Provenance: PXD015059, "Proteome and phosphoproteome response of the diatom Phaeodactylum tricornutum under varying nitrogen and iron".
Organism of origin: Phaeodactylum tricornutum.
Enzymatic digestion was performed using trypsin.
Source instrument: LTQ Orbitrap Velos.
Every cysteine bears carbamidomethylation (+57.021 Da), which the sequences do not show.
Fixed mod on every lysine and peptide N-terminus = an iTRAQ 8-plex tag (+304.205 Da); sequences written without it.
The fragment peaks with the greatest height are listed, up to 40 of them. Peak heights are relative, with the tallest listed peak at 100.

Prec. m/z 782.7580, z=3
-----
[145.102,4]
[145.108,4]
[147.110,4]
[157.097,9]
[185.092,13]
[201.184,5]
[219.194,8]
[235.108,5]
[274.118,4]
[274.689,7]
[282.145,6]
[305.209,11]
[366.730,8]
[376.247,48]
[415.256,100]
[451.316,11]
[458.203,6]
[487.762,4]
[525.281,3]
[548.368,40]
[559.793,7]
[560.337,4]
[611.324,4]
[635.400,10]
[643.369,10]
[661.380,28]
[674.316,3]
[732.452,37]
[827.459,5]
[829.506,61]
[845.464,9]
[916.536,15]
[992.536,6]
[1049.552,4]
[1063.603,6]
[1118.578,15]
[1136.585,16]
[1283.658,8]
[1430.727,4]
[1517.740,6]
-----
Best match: APSTPSFGSFFSPPSPK (confidence 99%)
Theoretical neutral mass: 2345.2517 Da; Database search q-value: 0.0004; Protein's organism: Phaeodactylum tricornutum; Neutral mass: 2345.252 Da
Identified fragments:
415.256 y5(2+)
829.506 y5
376.247 b1
548.368 y2
732.452 y4
661.380 b4
1136.585 b9
916.536 y6
1118.578 b9-H2O
185.092 internal PS
305.209 whole tag
451.316 y1
635.400 y3
643.369 b4-H2O
845.464 b6
157.097 internal PS-CO
366.730 y4(2+)
1283.658 b10
274.689 y2(2+)
992.536 b7
282.145 internal SPP
1517.740 b12
1063.603 y7
827.459 b6-H2O
235.108 internal SF
1430.727 b11
1049.552 b8
560.337 b3